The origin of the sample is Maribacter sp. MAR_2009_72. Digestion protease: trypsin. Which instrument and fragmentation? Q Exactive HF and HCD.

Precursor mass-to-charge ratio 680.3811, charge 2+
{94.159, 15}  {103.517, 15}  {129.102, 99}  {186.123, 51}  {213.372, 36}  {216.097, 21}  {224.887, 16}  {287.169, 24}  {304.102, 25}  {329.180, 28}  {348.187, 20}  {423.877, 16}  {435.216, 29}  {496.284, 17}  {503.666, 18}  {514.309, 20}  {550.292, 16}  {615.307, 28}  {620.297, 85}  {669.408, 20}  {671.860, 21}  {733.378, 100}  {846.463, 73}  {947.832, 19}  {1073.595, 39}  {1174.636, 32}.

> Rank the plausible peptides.
* GKTNLIIGQSGSGK, probability 0.99

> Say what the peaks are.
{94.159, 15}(?)  {103.517, 15}(?)  {129.102, 99}(y1-H2O)  {186.123, 51}(b2)  {213.372, 36}(?)  {216.097, 21}(int. TN)  {224.887, 16}(?)  {287.169, 24}(b3)  {304.102, 25}(?)  {329.180, 28}(int. TNL)  {348.187, 20}(y4)  {423.877, 16}(?)  {435.216, 29}(y5)  {496.284, 17}(b5-H2O)  {503.666, 18}(?)  {514.309, 20}(?)  {550.292, 16}(?)  {615.307, 28}(?)  {620.297, 85}(y7)  {669.408, 20}(?)  {671.860, 21}(precursor-NH3++)  {733.378, 100}(y8)  {846.463, 73}(y9)  {947.832, 19}(?)  {1073.595, 39}(y11)  {1174.636, 32}(y12).

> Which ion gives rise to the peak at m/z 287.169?
The m/z 287.169 peak is b3, meaning the first 3 residues (GKT), charge 1+.

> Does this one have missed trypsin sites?
1: after K2.